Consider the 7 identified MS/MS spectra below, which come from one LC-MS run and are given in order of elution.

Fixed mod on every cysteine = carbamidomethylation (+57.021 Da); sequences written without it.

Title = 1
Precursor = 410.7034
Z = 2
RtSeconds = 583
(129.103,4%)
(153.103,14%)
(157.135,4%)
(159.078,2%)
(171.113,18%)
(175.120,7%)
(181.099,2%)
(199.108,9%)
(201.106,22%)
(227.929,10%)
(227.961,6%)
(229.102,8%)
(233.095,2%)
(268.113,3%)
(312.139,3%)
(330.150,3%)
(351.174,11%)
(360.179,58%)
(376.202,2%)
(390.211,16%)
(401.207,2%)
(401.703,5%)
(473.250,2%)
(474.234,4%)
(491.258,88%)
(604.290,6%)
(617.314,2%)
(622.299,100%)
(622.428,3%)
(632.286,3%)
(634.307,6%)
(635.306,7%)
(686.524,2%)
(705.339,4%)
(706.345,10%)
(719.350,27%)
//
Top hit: TPMTSQR, very high, 99%
Share of listed intensity explained: 82%
Cleavages seen: 5 of 6
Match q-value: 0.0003
Annotation: [(171.113, "a2"), (175.120, "y1"), (181.099, "b2-H2O"), (199.108, "b2"), (201.106, "int(PM-CO)"), (229.102, "int(PM)"), (233.095, "int(MT)"), (312.139, "b3-H2O"), (330.150, "b3"), (351.174, "y6-H2O++"), (360.179, "y6++"), (390.211, "y3"), (401.703, "precursor-H2O++"), (473.250, "y4-H2O"), (474.234, "y4-NH3"), (491.258, "y4"), (604.290, "y5-H2O"), (622.299, "y5"), (719.350, "y6")]

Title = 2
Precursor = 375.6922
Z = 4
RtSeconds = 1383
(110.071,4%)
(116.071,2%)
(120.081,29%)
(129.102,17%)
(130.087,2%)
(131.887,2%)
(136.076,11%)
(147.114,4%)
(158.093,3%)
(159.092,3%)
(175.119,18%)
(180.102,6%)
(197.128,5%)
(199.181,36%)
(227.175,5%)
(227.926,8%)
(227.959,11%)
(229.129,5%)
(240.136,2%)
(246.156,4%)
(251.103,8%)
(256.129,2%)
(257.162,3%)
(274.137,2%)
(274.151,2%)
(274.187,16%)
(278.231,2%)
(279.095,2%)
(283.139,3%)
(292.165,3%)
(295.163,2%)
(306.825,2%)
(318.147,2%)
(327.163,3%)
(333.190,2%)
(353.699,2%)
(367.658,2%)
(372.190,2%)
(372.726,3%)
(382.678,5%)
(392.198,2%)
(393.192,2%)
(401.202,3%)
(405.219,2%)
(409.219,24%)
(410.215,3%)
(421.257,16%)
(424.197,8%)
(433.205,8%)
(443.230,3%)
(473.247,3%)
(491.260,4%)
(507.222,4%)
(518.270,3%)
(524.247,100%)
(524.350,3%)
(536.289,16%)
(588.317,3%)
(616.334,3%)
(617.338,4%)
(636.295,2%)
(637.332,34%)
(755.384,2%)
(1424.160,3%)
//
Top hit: LM(+15.99)HTHQTVDFVR, very high, 99%
Share of listed intensity explained: 28%
Cleavages seen: 7 of 11
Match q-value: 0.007
Annotation: [(110.071, "imm(H)"), (120.081, "imm(F)"), (158.093, "y1-NH3"), (175.119, "y1"), (197.128, "b2-CH4SO"), (257.162, "y2-NH3"), (274.187, "y2"), (382.678, "b6++"), (421.257, "y3"), (424.197, "b7-H2O++"), (433.205, "b7++"), (518.270, "y4-H2O"), (536.289, "y4"), (617.338, "y5-H2O"), (636.295, "b5")]

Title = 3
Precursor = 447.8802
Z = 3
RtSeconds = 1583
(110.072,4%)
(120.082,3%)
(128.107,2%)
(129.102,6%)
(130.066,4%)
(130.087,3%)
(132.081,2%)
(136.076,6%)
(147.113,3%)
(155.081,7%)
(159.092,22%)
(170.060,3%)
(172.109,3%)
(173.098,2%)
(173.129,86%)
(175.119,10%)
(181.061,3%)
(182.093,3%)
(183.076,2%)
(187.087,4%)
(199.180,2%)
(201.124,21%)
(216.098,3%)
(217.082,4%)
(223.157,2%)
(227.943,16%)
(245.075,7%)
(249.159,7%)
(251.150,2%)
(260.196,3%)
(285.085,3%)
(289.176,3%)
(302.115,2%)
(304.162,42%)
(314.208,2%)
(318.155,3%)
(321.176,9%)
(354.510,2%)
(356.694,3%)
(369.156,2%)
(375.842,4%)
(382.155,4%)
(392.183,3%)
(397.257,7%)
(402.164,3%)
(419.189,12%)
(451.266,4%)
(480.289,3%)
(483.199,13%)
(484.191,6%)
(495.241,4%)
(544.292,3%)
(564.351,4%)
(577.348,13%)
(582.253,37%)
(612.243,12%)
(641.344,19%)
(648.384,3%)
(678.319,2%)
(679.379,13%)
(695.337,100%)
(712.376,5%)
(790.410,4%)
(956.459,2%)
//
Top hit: QAWDEAPM(+15.99)HIK, very high, 99%
Share of listed intensity explained: 25%
Cleavages seen: 7 of 10
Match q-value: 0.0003
Annotation: [(110.072, "imm(H)"), (129.102, "y1-H2O"), (130.087, "y1-NH3"), (147.113, "y1"), (159.092, "imm(W)"), (172.109, "a2"), (182.093, "b2-H2O"), (183.076, "b2-NH3"), (260.196, "y2"), (289.176, "y5-CH4SO++"), (321.176, "y5++"), (356.694, "y6++"), (369.156, "b3-NH3"), (382.155, "int(PM(+15.99)H)"), (397.257, "y3"), (483.199, "b4-H2O"), (495.241, "int(PM(+15.99)HI)"), (544.292, "y4"), (577.348, "y5-CH4SO"), (612.243, "b5-H2O"), (641.344, "y5"), (648.384, "y6-CH4SO"), (712.376, "y6"), (956.459, "y8")]
Probable second peptide in the scan: SILYDER, 2+, precursor 448.23. Ions: y1 175.119, b2 201.124, y2 304.162, b3 314.208, y3 419.189, y4 582.253, y5 695.337

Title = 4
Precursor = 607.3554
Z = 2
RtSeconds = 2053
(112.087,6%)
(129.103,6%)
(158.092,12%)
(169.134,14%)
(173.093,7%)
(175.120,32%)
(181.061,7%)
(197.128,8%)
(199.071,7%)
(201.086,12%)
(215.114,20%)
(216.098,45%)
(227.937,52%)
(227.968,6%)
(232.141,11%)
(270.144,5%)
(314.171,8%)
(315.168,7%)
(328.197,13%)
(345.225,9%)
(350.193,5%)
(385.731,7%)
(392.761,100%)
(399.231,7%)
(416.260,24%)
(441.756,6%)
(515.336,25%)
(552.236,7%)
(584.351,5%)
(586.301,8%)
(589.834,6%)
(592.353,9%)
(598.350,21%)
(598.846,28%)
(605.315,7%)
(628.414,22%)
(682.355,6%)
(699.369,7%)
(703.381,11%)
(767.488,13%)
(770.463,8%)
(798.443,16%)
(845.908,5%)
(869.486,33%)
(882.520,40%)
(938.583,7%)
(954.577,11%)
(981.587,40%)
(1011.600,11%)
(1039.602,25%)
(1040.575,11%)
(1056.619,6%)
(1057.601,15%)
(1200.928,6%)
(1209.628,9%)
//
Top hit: SQVDRLVALGR, very high, 99%
Share of listed intensity explained: 70%
Cleavages seen: 9 of 10
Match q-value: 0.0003
Annotation: [(112.087, "imm(R-NH3)"), (158.092, "y1-NH3"), (175.120, "y1"), (199.071, "b2-NH3"), (215.114, "y2-NH3"), (216.098, "b2"), (232.141, "y2"), (315.168, "b3"), (328.197, "y3-NH3"), (345.225, "y3"), (350.193, "b6++"), (392.761, "y7++"), (399.231, "y4-NH3"), (416.260, "y4"), (441.756, "y8-NH3++"), (515.336, "y5"), (586.301, "b5"), (598.350, "precursor-H2O++"), (598.846, "precursor-NH3++"), (628.414, "y6"), (682.355, "b6-NH3"), (699.369, "b6"), (767.488, "y7-NH3"), (798.443, "b7"), (869.486, "b8"), (882.520, "y8-NH3"), (981.587, "y9-NH3"), (1011.600, "a10"), (1039.602, "b10")]

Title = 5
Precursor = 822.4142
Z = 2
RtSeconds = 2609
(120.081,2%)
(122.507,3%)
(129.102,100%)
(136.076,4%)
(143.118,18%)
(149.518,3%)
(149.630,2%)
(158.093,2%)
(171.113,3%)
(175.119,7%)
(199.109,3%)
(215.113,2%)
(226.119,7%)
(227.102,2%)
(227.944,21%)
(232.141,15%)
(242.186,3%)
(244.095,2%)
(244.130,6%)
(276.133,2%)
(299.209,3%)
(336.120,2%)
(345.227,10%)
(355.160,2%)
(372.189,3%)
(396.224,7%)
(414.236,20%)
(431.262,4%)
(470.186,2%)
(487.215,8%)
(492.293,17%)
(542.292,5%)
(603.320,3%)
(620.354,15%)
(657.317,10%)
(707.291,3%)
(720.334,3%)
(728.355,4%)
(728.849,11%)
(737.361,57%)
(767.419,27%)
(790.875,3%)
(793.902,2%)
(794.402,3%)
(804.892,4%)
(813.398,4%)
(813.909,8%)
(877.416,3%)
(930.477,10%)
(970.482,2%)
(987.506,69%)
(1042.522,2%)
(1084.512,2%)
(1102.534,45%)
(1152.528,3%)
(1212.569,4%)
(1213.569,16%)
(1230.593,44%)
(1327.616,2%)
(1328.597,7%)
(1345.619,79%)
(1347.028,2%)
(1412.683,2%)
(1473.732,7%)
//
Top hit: GIKDQDGYFQFLGR, very high, 99%
Share of listed intensity explained: 78%
Cleavages seen: 13 of 13
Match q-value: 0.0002
Annotation: [(120.081, "imm(F)"), (136.076, "imm(Y)"), (143.118, "a2"), (158.093, "y1-NH3"), (171.113, "b2"), (175.119, "y1"), (215.113, "y2-NH3"), (232.141, "y2"), (242.186, "int(IK)"), (244.095, "int(DQ)"), (244.130, "int(KD)"), (276.133, "int(FQ)"), (299.209, "b3"), (336.120, "int(DGY)"), (345.227, "y3"), (372.189, "int(KDQ)"), (396.224, "b4-H2O"), (414.236, "b4"), (487.215, "int(KDQD)"), (492.293, "y4"), (542.292, "b5"), (603.320, "y5-NH3"), (620.354, "y5"), (657.317, "b6"), (728.355, "y12-H2O++"), (728.849, "y12-NH3++"), (737.361, "y12++"), (767.419, "y6"), (793.902, "y13++"), (794.402, "y13++ 13C"), (813.398, "precursor-H2O++"), (813.909, "precursor-NH3++"), (877.416, "b8"), (930.477, "y7"), (970.482, "y8-NH3"), (987.506, "y8"), (1084.512, "y9-H2O"), (1102.534, "y9"), (1152.528, "b10"), (1212.569, "y10-H2O"), (1213.569, "y10-NH3"), (1230.593, "y10"), (1327.616, "y11-H2O"), (1328.597, "y11-NH3"), (1345.619, "y11"), (1412.683, "b12"), (1473.732, "y12")]

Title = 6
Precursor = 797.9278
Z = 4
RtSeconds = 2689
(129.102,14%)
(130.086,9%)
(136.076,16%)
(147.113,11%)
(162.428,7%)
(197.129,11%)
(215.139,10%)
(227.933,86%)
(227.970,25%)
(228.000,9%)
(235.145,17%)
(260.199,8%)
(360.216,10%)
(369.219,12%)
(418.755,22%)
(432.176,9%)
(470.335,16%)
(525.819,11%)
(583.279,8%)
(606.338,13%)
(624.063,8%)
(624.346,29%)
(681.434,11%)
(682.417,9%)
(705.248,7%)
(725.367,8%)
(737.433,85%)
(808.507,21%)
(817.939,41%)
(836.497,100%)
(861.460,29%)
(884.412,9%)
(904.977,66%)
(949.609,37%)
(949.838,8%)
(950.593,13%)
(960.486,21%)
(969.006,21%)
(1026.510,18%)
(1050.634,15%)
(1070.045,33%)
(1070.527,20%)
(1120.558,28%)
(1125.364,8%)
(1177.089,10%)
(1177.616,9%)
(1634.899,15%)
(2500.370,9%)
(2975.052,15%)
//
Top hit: RPTPATLVLTSDQSSPEVDEDRIPNPLLK, very high, 99%
Share of listed intensity explained: 68%
Cleavages seen: 14 of 28
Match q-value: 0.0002
Annotation: [(129.102, "y1-H2O"), (130.086, "y1-NH3"), (147.113, "y1"), (197.129, "int(TL-H2O)"), (215.139, "int(TL)"), (260.199, "y2"), (360.216, "b7-H2O++"), (369.219, "b7++"), (418.755, "b8++"), (432.176, "int(TSDQ)"), (470.335, "y4"), (525.819, "b10++"), (606.338, "b6-H2O"), (624.346, "b6"), (681.434, "y6"), (737.433, "b7"), (808.507, "a8"), (817.939, "y14++"), (836.497, "b8"), (861.460, "y15++"), (904.977, "y16++"), (960.486, "y17-NH3++"), (969.006, "y17++"), (1026.510, "y18++"), (1050.634, "b10"), (1070.045, "y19++"), (1120.558, "y20++"), (1177.089, "y21++"), (1634.899, "y14")]

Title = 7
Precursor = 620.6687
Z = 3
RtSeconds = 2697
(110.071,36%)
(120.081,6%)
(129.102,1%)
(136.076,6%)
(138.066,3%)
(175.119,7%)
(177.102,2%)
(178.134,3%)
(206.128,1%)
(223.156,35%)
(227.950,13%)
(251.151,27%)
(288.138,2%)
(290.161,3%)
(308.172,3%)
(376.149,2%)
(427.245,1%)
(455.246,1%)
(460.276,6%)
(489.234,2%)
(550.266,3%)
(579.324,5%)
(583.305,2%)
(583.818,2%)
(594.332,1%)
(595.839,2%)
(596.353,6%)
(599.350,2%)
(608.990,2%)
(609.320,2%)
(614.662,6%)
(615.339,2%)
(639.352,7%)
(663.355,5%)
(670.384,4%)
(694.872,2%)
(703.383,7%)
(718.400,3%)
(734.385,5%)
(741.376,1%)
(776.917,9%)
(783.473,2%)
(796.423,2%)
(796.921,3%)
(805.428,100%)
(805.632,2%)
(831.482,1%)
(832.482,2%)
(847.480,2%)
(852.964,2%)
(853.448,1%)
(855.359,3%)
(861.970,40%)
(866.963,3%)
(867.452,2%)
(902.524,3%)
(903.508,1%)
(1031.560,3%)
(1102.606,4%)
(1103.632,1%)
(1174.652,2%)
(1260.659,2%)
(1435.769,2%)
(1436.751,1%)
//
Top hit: HLGFQSAAEALRGLYAR, very high, 99%
Share of listed intensity explained: 80%
Cleavages seen: 10 of 16
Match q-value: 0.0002
Annotation: [(110.071, "imm(H)"), (120.081, "imm(F)"), (136.076, "imm(Y)"), (175.119, "y1"), (223.156, "a2"), (251.151, "b2"), (290.161, "y5++"), (308.172, "b3"), (427.245, "a4"), (455.246, "b4"), (460.276, "y8++"), (579.324, "y5"), (583.305, "b5"), (595.839, "y11++"), (614.662, "precursor-H2O+++"), (639.352, "y12++"), (694.872, "y13-NH3++"), (703.383, "y13++"), (718.400, "y6-NH3"), (741.376, "b7"), (776.917, "y14++"), (796.423, "y15-H2O++"), (796.921, "y15-NH3++"), (805.428, "y15++"), (831.482, "y7-NH3"), (852.964, "y16-H2O++"), (853.448, "y16-NH3++"), (861.970, "y16++"), (902.524, "y8-NH3"), (1031.560, "y9-NH3"), (1102.606, "y10-NH3"), (1260.659, "y12-NH3")]

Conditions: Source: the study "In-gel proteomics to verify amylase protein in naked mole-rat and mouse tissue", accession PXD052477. The study covers Mus musculus and Heterocephalus glaber. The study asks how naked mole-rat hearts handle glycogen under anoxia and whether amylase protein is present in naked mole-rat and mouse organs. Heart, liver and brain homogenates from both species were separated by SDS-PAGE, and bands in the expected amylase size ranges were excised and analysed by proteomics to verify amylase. The sample: extract: in-gel tryptic digest. Digestion of the proteins employed trypsin. The instrument in this experiment was Orbitrap Exploris 480; ions were fragmented by HCD.